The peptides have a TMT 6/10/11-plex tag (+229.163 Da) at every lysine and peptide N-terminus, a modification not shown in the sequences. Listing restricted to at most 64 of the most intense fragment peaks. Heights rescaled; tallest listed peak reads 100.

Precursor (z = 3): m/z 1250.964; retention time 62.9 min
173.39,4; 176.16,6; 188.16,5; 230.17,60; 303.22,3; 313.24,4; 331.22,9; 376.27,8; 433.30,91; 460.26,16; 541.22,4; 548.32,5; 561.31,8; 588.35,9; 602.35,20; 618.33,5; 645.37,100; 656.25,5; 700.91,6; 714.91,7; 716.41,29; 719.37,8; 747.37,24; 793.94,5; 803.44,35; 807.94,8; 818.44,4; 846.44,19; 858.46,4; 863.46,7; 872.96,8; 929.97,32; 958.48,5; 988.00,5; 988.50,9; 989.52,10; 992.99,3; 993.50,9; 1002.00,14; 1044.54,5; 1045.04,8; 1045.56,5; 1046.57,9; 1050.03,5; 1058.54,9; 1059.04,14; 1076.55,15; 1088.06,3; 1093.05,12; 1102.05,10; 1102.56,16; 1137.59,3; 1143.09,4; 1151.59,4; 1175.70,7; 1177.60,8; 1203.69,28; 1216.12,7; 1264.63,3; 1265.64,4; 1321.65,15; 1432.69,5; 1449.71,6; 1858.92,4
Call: TETGEVKPGAGEEDGSLSVQGSTSWSAPDGK
Certainty: 0.99
Mods: only the fixed ones
Elemental formula: C151[13C]12H259N38[15N]3O59
Matched intensity: 85%
Bond coverage: 26 of 30
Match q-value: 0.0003
Protein match: Cuticular protein 65Au, isoform A (Cpr65Au, Q9I7Q5)
Order not fixed by the main ion series: P8-A10, G11-E12, E13-D14
Labelled peaks: 376.27: y1 | 433.30: y2 | 548.32: y3 | 645.37: y4 | 716.41: y5 | 803.44: y6 | 989.52: y7 | 1076.55: y8 | 1177.60: y9 | 1264.63: y10 | 1321.65: y11 | 1449.71: y12 | 331.22: b1 | 460.26: b2 | 561.31: b3 | 618.33: b4 | 747.37: b5 | 846.44: b6 | 1203.69: b7 | 602.35: b7(2+) | 714.91: b10(2+) | 807.94: b12(2+) | 1858.92: b14 | 929.97: b14(2+) | 958.48: b15(2+) | 1002.00: b16(2+) | 1058.54: b17(2+) | 1102.05: b18(2+) | 1151.59: b19(2+) | 1432.69: y12-17 | 992.99: b16-18(2+) | 1050.03: b17-17(2+) | 1093.05: b18-18(2+) | 1143.09: b19-17(2+) | 303.22: a1 | 719.37: a5 | 818.44: a6 | 1175.70: a7 | 541.22: internal PGAGEE | 230.17: whole tag | 1059.04: b17(2+) isotope | 1102.56: b18(2+) isotope | 1265.64: y10 isotope

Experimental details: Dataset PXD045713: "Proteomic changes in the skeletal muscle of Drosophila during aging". Organism of origin: Drosophila melanogaster. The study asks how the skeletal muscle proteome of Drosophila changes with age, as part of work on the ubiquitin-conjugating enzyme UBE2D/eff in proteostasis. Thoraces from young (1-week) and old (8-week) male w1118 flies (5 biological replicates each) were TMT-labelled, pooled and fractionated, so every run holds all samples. Sample conditions: run type: fraction series; strain: w1118; material: thorax (skeletal muscle), male; mixed conditions: age 1 week and 8 weeks; fraction: 4. The sample was digested using trypsin. Instrument: Orbitrap Fusion (fragmentation by HCD).